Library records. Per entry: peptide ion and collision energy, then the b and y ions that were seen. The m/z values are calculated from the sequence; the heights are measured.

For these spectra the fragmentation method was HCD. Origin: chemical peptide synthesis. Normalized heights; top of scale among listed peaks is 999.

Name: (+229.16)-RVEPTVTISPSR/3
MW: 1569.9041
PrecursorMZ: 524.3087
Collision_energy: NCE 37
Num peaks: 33
175.119 360 y1
180.106 30 y3 2+
193.639 140 b1 2+
223.622 20 y4 2+
243.174 40 b2 2+
262.151 30 y2
280.164 30 y5 2+
307.695 999 b3 2+
356.221 140 b4 2+
359.204 270 y3
386.271 40 b1
406.745 390 b5 2+
446.236 739 y4
456.279 270 b6 2+
479.272 20 y9 2+
506.803 539 b7 2+
559.320 490 y5
563.345 170 b8 2+
606.861 270 b9 2+
614.382 90 b3
655.388 10 b10 2+
660.367 849 y6
698.904 60 b11 2+
759.436 240 y7
812.483 150 b5
860.484 80 y8
911.551 70 b6
957.536 360 y9
1012.599 100 b7
1086.579 20 y10
1125.683 10 b8
1185.647 20 y11
1212.715 20 b9

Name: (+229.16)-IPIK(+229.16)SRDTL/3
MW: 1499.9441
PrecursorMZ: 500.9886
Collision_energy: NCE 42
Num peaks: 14
132.102 90 y1
233.150 70 y2
343.254 999 b1
440.307 30 b2
455.828 380 b4 2+
474.787 30 y6 2+
499.344 130 b5 2+
504.278 30 y4
531.329 30 y7 2+
553.391 50 b3
579.856 829 y8 2+
591.310 60 y5
948.568 20 y6
1158.704 80 y8

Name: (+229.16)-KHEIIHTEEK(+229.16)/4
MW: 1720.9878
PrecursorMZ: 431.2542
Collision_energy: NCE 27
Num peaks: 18
248.166 999 b2 2+
312.687 539 b3 2+
329.869 160 b6 3+
363.552 130 b7 3+
368.208 100 y4 2+
369.229 160 b4 2+
376.276 559 y1
425.771 200 b5 2+
436.737 240 y5 2+
449.580 350 b9 3+
455.584 170 y9 3+
493.279 140 y6 2+
494.301 240 b6 2+
505.318 689 y2
549.821 190 y7 2+
614.343 370 y8 2+
634.361 350 y3
735.409 290 y4

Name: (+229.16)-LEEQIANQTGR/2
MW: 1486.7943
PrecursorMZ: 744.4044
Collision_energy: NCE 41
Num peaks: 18
175.119 310 y1
232.140 120 y2
333.188 110 y3
343.254 340 b1
461.247 100 y4
472.297 390 b2
575.290 120 y5
601.339 430 b3
646.327 230 y6
729.398 999 b4
759.411 140 y7
842.482 380 b5
887.469 250 y8
913.519 240 b6
1016.512 240 y9
1027.562 130 b7
1145.555 280 y10
1155.621 30 b8

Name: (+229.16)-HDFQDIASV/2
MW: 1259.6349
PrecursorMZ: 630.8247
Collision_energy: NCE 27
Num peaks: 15
118.086 20 y1
205.118 150 y2
276.155 50 y3
367.229 10 b1
379.195 50 b4 2+
436.709 999 b5 2+
482.256 20 b2
493.251 370 b6 2+
528.769 350 b7 2+
572.285 110 b8 2+
629.324 30 b3
757.383 50 b4
872.410 210 b5
985.494 110 b6
1056.531 100 b7

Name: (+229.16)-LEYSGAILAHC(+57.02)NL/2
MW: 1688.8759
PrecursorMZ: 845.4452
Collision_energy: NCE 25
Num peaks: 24
246.145 10 y2
343.254 110 b1
406.175 340 y3
472.297 150 b2
543.234 889 y4
614.271 400 y5
635.360 80 b3
642.861 699 b10 2+
722.392 70 b4
722.876 959 b11 2+
727.356 240 y6
779.414 70 b5
779.898 739 b12 2+
840.440 60 y7
850.451 340 b6
911.477 10 y8
963.535 579 b7
968.498 30 y9
1055.530 30 y10
1076.619 609 b8
1147.656 999 b9
1218.594 40 y11
1284.715 150 b10
1347.636 40 y12

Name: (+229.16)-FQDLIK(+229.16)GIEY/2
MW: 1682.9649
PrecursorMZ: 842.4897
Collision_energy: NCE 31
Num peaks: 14
377.239 210 b1
505.297 150 b2
602.379 440 b6 2+
620.324 869 b3
630.889 390 b7 2+
687.431 629 b8 2+
733.408 260 b4
751.953 999 b9 2+
838.487 440 y5
846.492 380 b5
951.571 160 y6
1064.655 539 y7
1179.682 120 y8
1307.741 170 y9

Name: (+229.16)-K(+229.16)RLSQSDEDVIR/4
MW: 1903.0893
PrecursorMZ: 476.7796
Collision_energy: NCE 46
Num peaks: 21
175.119 999 y1
248.515 90 b2 3+
288.203 260 y2
294.218 30 b1 2+
315.220 20 b4 3+
357.906 30 b5 3+
372.268 40 b2 2+
387.271 380 y3
425.259 240 b7 3+
468.273 20 b8 3+
472.326 190 b4 2+
502.298 230 y4
506.616 60 b9 3+
631.341 150 y5
637.385 180 b7 2+
701.906 20 b8 2+
746.368 50 y6
759.420 90 b9 2+
833.400 40 y7
1048.491 20 y9
1161.575 20 y10

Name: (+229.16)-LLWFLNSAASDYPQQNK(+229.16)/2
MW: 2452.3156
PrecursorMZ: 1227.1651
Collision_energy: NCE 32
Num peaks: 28
343.254 599 b1
376.276 280 y1
456.338 809 b2
490.319 270 y2
618.377 200 y3
642.418 649 b3
746.436 60 y4
789.486 579 b4
843.489 999 y5
902.570 360 b5
1006.552 609 y6
1016.613 240 b6
1103.645 170 b7
1121.579 120 y7
1174.682 150 b8
1208.611 230 y8
1245.719 140 b9
1279.648 210 y9
1332.751 50 b10
1350.685 140 y10
1437.717 160 y11
1447.778 280 b11
1551.760 180 y12
1610.842 100 b12
1664.844 120 y13
1811.913 80 y14
1835.953 10 b14
1997.992 40 y15

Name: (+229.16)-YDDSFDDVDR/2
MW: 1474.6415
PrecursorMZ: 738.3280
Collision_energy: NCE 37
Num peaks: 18
175.119 999 y1
290.146 80 y2
389.214 639 y3
393.234 120 b1
504.241 450 y4
508.260 260 b2
619.268 40 y5
623.287 490 b3
710.319 280 b4
766.337 30 y6
853.369 400 y7
857.388 90 b5
968.396 200 y8
972.415 270 b6
1083.422 90 y9
1087.442 490 b7
1186.510 20 b8
1301.537 130 b9

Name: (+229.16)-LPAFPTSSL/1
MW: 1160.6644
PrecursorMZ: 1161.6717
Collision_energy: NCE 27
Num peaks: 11
343.254 509 b1
440.307 40 b2
504.266 380 y5
511.344 240 b3
651.335 150 y6
658.413 999 b4
755.465 20 b5
819.425 719 y8
856.513 70 b6
943.545 80 b7
1030.577 70 b8

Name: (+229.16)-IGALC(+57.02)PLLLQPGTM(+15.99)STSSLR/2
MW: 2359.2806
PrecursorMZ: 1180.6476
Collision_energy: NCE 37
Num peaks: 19
175.119 220 y1
288.203 50 y2
343.254 490 b1
375.235 70 y3
400.276 410 b2
462.267 120 y4
471.313 999 b3
563.315 110 y5
584.397 729 b4
650.347 100 y6
744.428 749 b5
841.480 40 b6
954.564 300 b7
1052.504 90 y10
1067.648 280 b8
1180.733 170 b9
1293.647 20 y12
1308.791 120 b10
1406.731 10 y13

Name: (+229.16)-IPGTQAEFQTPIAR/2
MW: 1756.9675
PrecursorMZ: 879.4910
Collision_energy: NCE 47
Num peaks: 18
175.119 999 y1
246.156 200 y2
343.254 989 b1
359.240 40 y3
456.293 659 y4
497.328 130 b3
557.341 100 y5
598.376 100 b4
726.435 100 b5
797.472 80 b6
832.468 210 y7
926.514 100 b7
961.510 60 y8
1032.547 80 y9
1073.583 20 b8
1160.606 30 y10
1318.675 30 y12
1415.728 90 y13

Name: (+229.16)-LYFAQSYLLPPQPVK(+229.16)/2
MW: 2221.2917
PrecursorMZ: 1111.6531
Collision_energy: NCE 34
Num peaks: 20
343.254 150 b1
376.276 200 y1
475.344 20 y2
506.318 170 b2
572.397 500 y3
653.386 180 b3
700.456 60 y4
724.423 160 b4
797.508 170 y5
852.482 190 b5
894.561 999 y6
939.514 210 b6
940.530 50 y14 2+
1007.645 70 y7
1102.577 270 b7
1120.729 20 y8
1215.661 410 b8
1283.792 10 y9
1328.745 280 b9
1370.824 20 y10